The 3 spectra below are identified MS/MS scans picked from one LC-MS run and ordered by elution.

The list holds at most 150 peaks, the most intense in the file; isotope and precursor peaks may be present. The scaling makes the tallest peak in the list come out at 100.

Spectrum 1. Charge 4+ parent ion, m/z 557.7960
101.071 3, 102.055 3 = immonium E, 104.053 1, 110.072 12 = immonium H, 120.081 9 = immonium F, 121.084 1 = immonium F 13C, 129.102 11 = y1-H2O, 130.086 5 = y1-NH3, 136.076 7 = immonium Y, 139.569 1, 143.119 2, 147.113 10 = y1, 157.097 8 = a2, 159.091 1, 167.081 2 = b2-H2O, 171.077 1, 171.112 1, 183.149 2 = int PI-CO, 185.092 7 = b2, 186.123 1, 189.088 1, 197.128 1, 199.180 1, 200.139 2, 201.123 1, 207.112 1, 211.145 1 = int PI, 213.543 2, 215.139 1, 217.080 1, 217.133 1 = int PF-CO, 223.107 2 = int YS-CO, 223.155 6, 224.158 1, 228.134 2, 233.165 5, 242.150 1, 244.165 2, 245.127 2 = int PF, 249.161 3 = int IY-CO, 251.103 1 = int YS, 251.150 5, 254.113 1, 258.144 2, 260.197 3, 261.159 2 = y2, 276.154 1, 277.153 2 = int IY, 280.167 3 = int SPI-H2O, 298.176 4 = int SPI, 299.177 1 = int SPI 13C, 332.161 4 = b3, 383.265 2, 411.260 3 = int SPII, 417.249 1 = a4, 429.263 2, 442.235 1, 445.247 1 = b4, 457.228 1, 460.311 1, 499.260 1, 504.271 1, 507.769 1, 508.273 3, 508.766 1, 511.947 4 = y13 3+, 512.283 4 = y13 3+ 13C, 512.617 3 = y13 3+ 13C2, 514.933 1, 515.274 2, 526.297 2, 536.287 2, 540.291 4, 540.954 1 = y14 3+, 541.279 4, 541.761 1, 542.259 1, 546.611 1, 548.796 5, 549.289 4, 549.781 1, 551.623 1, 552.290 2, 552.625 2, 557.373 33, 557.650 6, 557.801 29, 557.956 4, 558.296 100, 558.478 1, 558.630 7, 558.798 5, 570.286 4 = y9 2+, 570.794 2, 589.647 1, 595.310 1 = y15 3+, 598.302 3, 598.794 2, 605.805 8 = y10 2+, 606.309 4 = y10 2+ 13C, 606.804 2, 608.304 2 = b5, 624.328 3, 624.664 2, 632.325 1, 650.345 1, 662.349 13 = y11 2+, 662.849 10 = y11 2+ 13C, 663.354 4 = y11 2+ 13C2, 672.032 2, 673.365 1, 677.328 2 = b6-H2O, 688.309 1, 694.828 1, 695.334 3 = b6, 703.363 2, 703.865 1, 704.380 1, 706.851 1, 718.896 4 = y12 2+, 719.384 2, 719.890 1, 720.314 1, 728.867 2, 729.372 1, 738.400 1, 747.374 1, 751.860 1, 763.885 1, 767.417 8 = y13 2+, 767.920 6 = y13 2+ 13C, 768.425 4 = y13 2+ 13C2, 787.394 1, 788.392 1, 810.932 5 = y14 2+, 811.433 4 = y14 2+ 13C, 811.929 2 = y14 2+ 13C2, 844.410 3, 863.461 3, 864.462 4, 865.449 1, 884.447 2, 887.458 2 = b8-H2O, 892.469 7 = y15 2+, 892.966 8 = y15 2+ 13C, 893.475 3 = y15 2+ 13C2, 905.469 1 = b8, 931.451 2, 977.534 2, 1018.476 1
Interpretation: SPFIYSPIIAHNRGEERNK
Certainty: 99%
Also possible: -
Elemental formula: C99H154N30O29; Error: +2.3 ppm; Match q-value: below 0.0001; Taxon: Mus musculus; Order not fixed by the main ion series: S1-P2, H11-R17

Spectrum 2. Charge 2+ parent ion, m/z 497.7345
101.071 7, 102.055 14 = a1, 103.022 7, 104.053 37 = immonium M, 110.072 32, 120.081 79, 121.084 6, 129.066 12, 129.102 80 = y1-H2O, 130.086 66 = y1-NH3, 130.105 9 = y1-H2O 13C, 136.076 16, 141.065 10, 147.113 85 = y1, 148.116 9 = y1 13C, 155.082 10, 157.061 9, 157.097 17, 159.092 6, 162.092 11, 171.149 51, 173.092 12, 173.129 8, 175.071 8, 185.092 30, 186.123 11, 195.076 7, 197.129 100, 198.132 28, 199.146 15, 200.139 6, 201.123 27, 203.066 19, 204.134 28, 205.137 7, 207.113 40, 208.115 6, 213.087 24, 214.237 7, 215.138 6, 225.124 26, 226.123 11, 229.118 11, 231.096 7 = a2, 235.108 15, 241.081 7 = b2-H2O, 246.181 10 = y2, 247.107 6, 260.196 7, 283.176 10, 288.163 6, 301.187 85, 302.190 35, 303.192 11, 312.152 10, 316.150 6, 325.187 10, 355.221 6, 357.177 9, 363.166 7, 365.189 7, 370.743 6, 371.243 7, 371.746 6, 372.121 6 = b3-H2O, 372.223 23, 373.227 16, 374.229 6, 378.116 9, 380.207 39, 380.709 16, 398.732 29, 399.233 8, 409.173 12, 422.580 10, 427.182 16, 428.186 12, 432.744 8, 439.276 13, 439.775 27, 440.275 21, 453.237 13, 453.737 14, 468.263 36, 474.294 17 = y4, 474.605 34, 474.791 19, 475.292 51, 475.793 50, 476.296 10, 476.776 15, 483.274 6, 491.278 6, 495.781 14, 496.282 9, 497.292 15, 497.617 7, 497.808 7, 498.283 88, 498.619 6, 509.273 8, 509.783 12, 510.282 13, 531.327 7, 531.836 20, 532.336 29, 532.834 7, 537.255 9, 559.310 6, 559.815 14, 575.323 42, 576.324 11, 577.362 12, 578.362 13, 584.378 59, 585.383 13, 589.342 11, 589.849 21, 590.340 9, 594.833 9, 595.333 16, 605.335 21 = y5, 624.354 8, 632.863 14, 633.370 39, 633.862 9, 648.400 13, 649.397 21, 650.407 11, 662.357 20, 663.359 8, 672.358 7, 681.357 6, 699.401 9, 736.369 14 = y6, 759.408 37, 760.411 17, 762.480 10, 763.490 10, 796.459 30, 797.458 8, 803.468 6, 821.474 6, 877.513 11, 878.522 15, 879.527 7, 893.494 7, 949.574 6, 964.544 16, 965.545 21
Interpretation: EEMMDIVK
Certainty: 90%
Also possible: -
Elemental formula: C41H71N9O15S2; Error: +3.4 ppm; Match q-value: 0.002; Taxon: Mus musculus; Order not fixed by the main ion series: D5-I6

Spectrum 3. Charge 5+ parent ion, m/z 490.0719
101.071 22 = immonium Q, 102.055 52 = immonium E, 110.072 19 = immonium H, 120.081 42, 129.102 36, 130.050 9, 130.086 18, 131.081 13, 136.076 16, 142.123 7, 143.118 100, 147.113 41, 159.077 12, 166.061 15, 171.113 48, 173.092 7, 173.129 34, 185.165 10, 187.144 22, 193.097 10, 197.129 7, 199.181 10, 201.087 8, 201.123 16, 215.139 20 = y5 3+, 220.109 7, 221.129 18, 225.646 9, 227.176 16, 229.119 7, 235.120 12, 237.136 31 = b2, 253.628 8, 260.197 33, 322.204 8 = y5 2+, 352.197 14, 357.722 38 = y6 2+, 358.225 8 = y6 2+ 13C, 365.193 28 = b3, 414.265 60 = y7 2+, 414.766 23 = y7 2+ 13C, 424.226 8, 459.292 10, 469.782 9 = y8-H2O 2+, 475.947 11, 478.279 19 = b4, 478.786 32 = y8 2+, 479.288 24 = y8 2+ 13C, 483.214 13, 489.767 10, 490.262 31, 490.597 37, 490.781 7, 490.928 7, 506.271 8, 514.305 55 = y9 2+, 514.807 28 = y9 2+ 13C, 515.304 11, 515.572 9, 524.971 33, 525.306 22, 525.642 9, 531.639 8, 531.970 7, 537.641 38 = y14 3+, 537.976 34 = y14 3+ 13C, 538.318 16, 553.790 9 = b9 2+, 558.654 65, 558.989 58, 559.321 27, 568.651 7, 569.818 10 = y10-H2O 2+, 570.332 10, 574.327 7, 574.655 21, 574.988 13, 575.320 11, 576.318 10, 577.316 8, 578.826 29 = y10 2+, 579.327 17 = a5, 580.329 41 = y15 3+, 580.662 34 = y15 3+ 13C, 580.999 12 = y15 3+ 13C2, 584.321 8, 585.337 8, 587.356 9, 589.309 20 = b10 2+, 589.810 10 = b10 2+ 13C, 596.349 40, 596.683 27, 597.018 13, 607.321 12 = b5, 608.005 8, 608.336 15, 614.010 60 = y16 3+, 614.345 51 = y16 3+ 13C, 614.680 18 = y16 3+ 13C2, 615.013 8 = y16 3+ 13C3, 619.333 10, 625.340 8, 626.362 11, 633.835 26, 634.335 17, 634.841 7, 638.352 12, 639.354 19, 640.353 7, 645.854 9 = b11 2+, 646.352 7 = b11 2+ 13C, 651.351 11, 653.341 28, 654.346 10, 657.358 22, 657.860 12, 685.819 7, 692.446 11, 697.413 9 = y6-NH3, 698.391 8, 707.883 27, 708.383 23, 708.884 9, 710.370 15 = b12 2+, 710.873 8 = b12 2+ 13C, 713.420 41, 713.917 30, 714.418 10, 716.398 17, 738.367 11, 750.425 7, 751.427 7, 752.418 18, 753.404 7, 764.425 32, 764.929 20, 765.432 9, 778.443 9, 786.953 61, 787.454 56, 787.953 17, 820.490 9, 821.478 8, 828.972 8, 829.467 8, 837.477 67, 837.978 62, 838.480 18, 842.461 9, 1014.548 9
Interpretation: VHQLETQNRALEAELAALRQR
Certainty: 99%
Also possible: -
Elemental formula: C103H176N36O33; Error: +1.3 ppm; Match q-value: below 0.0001; Taxon: Mus musculus; Order not fixed by the main ion series: V1-H2, N8-R9, A17-R21
Likely co-fragmented peptide: THLPGFVEQAGALK (3+), giving y1 at 147.113, y2 at 260.197, b3 at 352.197, y5 at 459.292, b5 at 506.271, y6 at 587.356, b6 at 653.341, y7 at 716.398

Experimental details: The biological source of the sample is Mus musculus. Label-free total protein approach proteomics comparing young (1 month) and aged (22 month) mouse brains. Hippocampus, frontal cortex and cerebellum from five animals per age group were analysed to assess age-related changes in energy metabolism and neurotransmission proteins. Cleavage enzyme: trypsin. How were the spectra acquired? On Q Exactive HF, using HCD.